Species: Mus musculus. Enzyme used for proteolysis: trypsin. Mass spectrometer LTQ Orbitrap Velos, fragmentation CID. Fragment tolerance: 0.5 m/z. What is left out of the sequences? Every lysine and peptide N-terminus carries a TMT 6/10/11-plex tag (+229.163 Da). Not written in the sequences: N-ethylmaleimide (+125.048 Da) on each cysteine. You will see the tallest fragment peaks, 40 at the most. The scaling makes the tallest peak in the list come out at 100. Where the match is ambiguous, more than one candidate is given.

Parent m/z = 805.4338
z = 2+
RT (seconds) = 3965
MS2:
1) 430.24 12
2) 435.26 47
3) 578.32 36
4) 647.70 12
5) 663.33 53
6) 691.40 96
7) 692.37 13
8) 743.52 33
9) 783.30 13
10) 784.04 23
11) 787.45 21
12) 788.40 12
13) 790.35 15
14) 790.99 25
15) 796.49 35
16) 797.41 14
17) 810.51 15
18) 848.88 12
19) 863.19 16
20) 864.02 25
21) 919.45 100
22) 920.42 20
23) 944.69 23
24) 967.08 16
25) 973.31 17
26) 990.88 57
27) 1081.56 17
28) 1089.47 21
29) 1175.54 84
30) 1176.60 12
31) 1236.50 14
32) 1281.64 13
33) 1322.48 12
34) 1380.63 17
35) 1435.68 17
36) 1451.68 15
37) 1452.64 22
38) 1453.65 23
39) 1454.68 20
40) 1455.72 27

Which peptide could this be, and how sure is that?
GSFGLPGQSDFLR
Confidence in the match: 99%
Not ruled out: -

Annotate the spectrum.
435.26: y3, 578.32: b4, 663.33: a5, 691.40: b5, 692.37: b5 isotope, 796.49: p-H2O^2, 919.45: y8, 920.42: y8 isotope, 1089.47: y10, 1175.54: b10, 1176.60: b10 isotope, 1236.50: y11, 1322.48: b11, 1435.68: b12